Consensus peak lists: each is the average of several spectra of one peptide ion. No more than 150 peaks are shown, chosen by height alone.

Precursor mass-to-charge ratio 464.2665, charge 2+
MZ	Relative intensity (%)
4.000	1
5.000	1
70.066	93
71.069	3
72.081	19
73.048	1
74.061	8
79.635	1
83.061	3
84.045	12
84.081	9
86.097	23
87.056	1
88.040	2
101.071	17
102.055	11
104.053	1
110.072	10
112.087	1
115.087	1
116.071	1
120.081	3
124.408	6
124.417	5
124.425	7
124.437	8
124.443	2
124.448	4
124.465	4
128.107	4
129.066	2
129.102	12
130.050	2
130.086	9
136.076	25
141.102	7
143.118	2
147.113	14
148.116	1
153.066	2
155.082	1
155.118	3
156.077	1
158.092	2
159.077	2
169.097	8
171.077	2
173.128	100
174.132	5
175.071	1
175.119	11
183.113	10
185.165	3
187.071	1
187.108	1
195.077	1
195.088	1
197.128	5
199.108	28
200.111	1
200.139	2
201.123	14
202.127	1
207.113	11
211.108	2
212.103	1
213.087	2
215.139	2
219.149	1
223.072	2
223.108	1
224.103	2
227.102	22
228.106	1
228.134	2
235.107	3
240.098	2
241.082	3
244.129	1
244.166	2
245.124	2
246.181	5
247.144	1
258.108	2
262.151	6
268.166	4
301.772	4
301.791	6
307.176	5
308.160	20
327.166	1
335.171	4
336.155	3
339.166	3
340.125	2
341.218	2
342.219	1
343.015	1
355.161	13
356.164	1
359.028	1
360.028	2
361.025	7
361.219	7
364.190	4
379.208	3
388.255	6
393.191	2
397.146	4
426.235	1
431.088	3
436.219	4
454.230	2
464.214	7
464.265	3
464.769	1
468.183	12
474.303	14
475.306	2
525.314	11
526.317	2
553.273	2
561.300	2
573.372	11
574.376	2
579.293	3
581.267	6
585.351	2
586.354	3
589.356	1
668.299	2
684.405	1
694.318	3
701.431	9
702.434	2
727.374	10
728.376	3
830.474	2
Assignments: 175.119 (y1 +R), 262.151 (y2 +S), 361.219 (y3 +V), 474.303 (y4 +L), 573.372 (y5 +V), 701.431 (y6 +Q), 830.474 (y7 +E), 227.102 (b2 +PE), 355.161 (b3 +Q), 454.230 (b4 +V), 158.092 (y1-NH3), 245.124 (y2-NH3), 684.405 (y6-NH3), 436.219 (b4-H2O), 199.108 (a2), 327.166 (a3), 426.235 (a4), 464.265 (prec++), 341.218 (internal-QVL), 70.066 (immonium P), 72.081 (immonium V), 84.045 (immonium E-H2O), 86.097 (immonium L/I), 101.071 (immonium Q), 102.055 (immonium E), 112.087 (immonium R-NH3), 71.069 (immonium P iso1), 200.111 (a2 iso1), 228.106 (b2 iso1), 356.164 (b3 iso1), 464.769 (prec++ iso1), 475.306 (y4 iso1), 574.376 (y5 iso1), 702.434 (y6 iso1)
Top hit: PEQVLVSR (high, 99%)
Modifications: none; Molecular formula: C40H70N12O13; Protein match: Histidinol-phosphate aminotransferase (hisC, P06986); Order taken from the database: none

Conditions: The analysed material came from Escherichia coli. Tandem mass spectra were obtained by HCD.